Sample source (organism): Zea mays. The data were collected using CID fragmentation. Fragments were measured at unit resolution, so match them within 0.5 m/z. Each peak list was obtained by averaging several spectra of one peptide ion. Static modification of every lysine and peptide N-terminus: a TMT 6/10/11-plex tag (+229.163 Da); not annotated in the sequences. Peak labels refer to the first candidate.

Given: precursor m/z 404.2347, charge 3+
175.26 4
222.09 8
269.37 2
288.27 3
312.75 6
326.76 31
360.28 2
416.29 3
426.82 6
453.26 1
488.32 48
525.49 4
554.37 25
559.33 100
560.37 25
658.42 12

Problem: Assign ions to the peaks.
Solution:
* 175.26 = y1+
* 288.27 = y2+
* 326.76 = b3++
* 416.29 = b1+
* 426.82 = b5++
* 488.32 = y4+
* 525.49 = a2+
* 559.33 = y5+
* 560.37 = y5+ isotope
* 658.42 = y6+

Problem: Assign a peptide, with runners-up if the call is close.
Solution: WHVAEALR
Assignment confidence: 0.99

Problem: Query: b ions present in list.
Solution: b1, b3 and b5.

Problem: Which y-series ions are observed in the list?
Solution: y1, y2, y4, y5 and y6.